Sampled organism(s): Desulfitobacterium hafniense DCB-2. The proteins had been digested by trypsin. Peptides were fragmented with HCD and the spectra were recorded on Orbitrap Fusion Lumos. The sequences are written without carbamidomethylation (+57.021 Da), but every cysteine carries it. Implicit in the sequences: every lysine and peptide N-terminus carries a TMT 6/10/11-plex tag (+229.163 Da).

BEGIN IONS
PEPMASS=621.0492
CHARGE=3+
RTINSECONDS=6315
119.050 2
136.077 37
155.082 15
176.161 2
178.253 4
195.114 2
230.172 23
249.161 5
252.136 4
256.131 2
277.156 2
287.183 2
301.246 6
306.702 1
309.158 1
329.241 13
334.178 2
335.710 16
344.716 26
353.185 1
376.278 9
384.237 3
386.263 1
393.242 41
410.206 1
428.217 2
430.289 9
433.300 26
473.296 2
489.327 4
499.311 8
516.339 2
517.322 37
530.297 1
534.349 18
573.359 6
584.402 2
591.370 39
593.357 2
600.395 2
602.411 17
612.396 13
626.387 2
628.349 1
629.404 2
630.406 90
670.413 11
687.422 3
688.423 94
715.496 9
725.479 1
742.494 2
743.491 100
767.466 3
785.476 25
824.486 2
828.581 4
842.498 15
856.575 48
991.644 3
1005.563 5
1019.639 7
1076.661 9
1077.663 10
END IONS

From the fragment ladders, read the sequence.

The precursor, m/z 621.0492 with charge state 3+, has neutral mass 1860.126 Da.

y ions: C-terminus first, starting mass water plus a proton (19.018):
y1 376.278: +357.260 = K(+229.16)
y2 433.300: +57.022 = G
y3 534.349: +101.049 = T
y4 591.370: +57.021 = G
y5 688.423: +97.053 = P
y6 785.476: +97.053 = P
y7 842.498: +57.022 = G
y8 1005.563: +163.065 = Y
Spacing between the final y ion and MH+: 855.57 = an unassigned stretch

b fragments, read from the N-terminus, starting with one proton (1.007):
b1 329.241: +328.234 = V with the terminal +229.16
b2 430.289: +101.048 = T
b3 517.322: +87.033 = S
b4 630.406: +113.084 = L/I
b5 743.491: +113.085 = L/I
b6 856.575: +113.084 = L/I
b7 1019.639: +163.064 = Y
b8 1076.661: +57.022 = G

The matching sequence is VTSLILYGPPGTGK, which has a calculated mass of 1860.113 Da. Note that the steps do not separate L from I.

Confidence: 0.99
What each peak is: y1 (376.278); y2 (433.300); y3 (534.349); y4 (591.370); y5 (688.423); y5++ (344.716); y6 (785.476); y6++ (393.242); y7 (842.498); y8 (1005.563); b1 (329.241); b2 (430.289); b3 (517.322); b4 (630.406); b5 (743.491); b6 (856.575); b7 (1019.639); b8 (1076.661); y3-H2O (516.339); y4-H2O (573.359); y4-H2O++ (287.183); y5-H2O (670.413); y5-H2O++ (335.710); y6-H2O (767.466); y6-H2O++ (384.237); y7-H2O (824.486); b3-H2O (499.311); b4-H2O (612.396); b5-H2O (725.479); a1 (301.246); a3 (489.327); a4 (602.411); a5 (715.496); a6 (828.581); a7 (991.644); int. GP (155.082); int. PP (195.114); int. LY-CO (249.161); int. GPP (252.136); int. PGT (256.131); int. LY (277.156); int. GPPG (309.158); int. LYG (334.178); int. PPGT (353.185); int. PPGTG (410.206); immonium Y (136.077); tag ion (230.172); b8 M+1 (1077.663)